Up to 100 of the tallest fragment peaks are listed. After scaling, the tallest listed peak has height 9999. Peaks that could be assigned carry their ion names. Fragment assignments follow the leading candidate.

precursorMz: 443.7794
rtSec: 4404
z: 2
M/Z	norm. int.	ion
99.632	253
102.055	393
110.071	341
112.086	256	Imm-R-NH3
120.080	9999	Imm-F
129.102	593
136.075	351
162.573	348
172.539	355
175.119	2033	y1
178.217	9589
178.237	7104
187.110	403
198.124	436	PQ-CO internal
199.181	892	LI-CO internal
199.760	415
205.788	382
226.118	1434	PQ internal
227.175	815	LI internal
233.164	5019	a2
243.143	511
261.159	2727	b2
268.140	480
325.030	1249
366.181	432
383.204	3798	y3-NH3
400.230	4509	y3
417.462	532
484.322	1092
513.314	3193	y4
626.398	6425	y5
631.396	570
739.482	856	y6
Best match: FLILPQR
Estimated confidence: secure
Runners-up: none
Mass error: +0.7 ppm | Share of listed intensity explained: 63% | Backbone bonds with an ion: 5 of 6 | Precursor neutral mass: 885.544 Da | Order not fixed by the main ion series: P5-Q6

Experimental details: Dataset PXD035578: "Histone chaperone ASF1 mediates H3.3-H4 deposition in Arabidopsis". The sample material stems from Arabidopsis thaliana. The study asks whether the Arabidopsis histone chaperone ASF1 works with the HIRA (H3.3) or CAF-1 (H3.1) deposition pathway. Immunoprecipitation-mass spectrometry of tagged ASF1A and ASF1B from inflorescences identified interacting proteins, alongside genetic, chromatin and transcriptomic analyses of asf1 mutants. Experimental condition: strain: Col-0; method: IP-MS, 140 min gradient, Orbitrap. Protein digestion was performed with trypsin. Which fragmentation method? HCD.